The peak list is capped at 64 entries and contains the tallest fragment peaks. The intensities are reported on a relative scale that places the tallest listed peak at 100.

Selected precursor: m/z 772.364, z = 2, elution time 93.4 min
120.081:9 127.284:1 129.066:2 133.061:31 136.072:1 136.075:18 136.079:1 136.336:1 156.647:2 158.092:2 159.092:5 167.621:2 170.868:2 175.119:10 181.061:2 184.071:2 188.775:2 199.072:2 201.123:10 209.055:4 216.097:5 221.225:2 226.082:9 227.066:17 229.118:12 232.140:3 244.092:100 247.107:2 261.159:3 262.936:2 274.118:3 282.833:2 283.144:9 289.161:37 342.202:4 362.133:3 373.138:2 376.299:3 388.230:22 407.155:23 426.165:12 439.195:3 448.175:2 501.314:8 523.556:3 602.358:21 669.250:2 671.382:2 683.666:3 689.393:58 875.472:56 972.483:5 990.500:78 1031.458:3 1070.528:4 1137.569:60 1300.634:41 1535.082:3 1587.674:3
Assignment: DQYFDWSTLVGGR (confidence 0.99)
Modifications: none | Matched intensity: 82% | Cleavages seen: 11 of 12 | Organism: Candidatus Thiodictyon | Neutral mass: 1542.713 Da
Labelled peaks:
| m/z | ion |
|---|---|
| 175.12 | y1 |
| 232.14 | y2 |
| 289.16 | y3 |
| 388.23 | y4 |
| 501.31 | y5 |
| 602.36 | y6 |
| 689.39 | y7 |
| 875.47 | y8 |
| 990.50 | y9 |
| 1137.57 | y10 |
| 1300.63 | y11 |
| 244.09 | b2 |
| 407.16 | b3 |
| 669.25 | b5 |
| 158.09 | y1-17 |
| 671.38 | y7-18 |
| 972.48 | y9-18 |
| 226.08 | b2-18 |
| 227.07 | b2-17 |
| 216.10 | a2 |
| 274.12 | int(WS) |
| 426.17 | int(YFD) |
| 439.20 | int(QYF) |
| 120.08 | Imm-F |
| 136.08 | Imm-Y |
| 159.09 | Imm-W |

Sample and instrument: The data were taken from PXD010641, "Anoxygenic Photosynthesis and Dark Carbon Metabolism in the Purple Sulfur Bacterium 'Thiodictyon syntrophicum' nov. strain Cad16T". Source organism: Candidatus Thiodictyon syntrophicum str. Cad16. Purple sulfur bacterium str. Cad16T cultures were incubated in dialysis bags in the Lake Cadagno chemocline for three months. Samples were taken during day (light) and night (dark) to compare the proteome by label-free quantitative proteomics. Cell pellets lysed in sodium deoxycholate, sonicated, digested with iST kit; nanoLC C18 column, Q Exactive DDA, label-free quantification with MaxQuant. Recorded for this sample: strain: Cad16T; genome: GCA_002813775.1; material: cells from in situ dialysis bag culture; medium: autotrophic Pfennig's medium II; setting: Lake Cadagno chemocline, in situ. Peptides were produced with trypsin as the protease. Fragmentation: HCD; instrument: Q Exactive.